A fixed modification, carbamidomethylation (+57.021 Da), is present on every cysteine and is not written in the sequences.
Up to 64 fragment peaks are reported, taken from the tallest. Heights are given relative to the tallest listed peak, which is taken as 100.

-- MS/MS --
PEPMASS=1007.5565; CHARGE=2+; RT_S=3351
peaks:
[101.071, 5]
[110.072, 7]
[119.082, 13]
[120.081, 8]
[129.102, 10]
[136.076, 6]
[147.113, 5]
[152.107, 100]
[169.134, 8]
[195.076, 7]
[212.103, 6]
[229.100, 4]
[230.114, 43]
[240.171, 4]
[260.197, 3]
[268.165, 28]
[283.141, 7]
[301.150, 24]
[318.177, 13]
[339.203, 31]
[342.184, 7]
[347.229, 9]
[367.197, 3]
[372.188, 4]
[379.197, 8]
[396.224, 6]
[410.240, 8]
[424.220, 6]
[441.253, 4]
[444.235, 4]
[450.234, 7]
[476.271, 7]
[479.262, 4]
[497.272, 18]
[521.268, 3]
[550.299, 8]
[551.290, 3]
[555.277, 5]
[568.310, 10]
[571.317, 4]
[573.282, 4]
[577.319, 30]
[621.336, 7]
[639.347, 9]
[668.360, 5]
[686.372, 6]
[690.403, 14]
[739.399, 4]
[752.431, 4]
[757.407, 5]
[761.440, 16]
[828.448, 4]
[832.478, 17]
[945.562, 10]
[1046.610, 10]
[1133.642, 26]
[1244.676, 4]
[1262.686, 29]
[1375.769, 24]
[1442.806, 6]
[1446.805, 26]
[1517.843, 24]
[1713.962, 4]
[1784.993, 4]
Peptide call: TQAK(cr)AALESTLAAITESLK (confidence 99%)
Molecular formula: C88H152N22O31
Explained intensity: 65%
Protein match: DNA-binding protein HU-alpha (hupA, P0ACF2)
Position in protein: 19-37
What each peak is: 230.114 [b_2] | 339.203 [int AK(cr)A] | 577.319 [y_5] | 1262.686 [y_12] | 268.165 [int AK(cr)] | 1446.805 [y_14] | 1133.642 [y_11] | 1517.843 [y_15] | 1375.769 [y_13] | 301.150 [b_3] | 497.272 [b_4] | 832.478 [y_8] | 761.440 [y_7] | 690.403 [y_6] | 568.310 [b_5] | 129.102 [y_1-H2O] | 945.562 [y_9] | 1046.610 [y_10] | 347.229 [y_3] | 639.347 [b_6] | 410.240 [int AK(cr)AA] | 550.299 [b_5-H2O] | 621.336 [b_6-H2O] | 476.271 [y_4] | 283.141 [b_3-H2O] | 212.103 [b_2-H2O] | 396.224 [int QAK(cr)] | 101.071 [Q immonium] | 147.113 [y_1] | 1784.993 [y_17] | 479.262 [b_4-H2O] | 240.171 [int AK(cr)-CO] | 752.431 [b_7] | 1244.676 [y_12-H2O] | 1713.962 [y_16] | 260.197 [y_2]

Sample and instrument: Derived from Escherichia coli. Conditions of this sample: material: whole-cell protein; genotype: wild type; extract: crotonyl-lysine peptide enrichment. The protease used was trypsin. Fragmentation by HCD; spectra measured on Q Exactive.